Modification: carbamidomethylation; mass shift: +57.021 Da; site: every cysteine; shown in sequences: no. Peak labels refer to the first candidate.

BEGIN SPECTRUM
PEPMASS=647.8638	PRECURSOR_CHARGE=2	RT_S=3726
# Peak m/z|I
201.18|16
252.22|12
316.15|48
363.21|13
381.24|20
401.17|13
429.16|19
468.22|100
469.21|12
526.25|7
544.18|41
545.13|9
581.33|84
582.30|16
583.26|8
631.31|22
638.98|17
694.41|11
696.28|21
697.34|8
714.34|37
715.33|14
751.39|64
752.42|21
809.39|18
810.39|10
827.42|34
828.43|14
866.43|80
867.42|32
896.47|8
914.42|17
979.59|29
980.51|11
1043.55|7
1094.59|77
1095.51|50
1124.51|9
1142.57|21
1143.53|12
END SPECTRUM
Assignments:
- b2, 201.18
- y2, 252.22
- b3, 316.15
- y3-H2O, 363.21
- y3, 381.24
- a4, 401.17
- b4, 429.16
- y4, 468.22
- y4 isotope, 469.21
- b5-H2O, 526.25
- b5, 544.18
- b5 isotope, 545.13
- y5, 581.33
- y5 isotope, 582.30
- p-H2O++, 638.98
- y6, 694.41
- b7-H2O, 696.28
- b7-H2O isotope, 697.34
- b7, 714.34
- b7 isotope, 715.33
- y7, 751.39
- y7 isotope, 752.42
- b8-H2O, 809.39
- b8-H2O isotope, 810.39
- b8, 827.42
- b8 isotope, 828.43
- y8, 866.43
- y8 isotope, 867.42
- b9-H2O, 896.47
- b9, 914.42
- y9, 979.59
- y9 isotope, 980.51
- b10, 1043.55
- y10, 1094.59
- y10 isotope, 1095.51
- b11-H2O, 1124.51
- b11, 1142.57
- b11 isotope, 1143.53
Candidate: SLDLDGIISEVK[+6.0201], confident
Molecular formula: C50[13C]6H97N13O21; Precursor mass error: +0.6 ppm; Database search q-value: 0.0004; From protein: Keratin, type II cytoskeletal 1 (Krt1, P04104); Position in protein: 352-363; Precursor neutral mass: 1293.713 Da; Order not fixed by the main ion series: S1-L2

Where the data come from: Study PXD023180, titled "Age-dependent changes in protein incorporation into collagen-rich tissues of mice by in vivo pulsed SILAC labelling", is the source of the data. The biological material was derived from Mus musculus. Sample details: treatment: pulsed SILAC heavy lysine diet. The digestion used trypsin. Fragmentation | CID. MS2 resolution: low (0.5 m/z tolerance).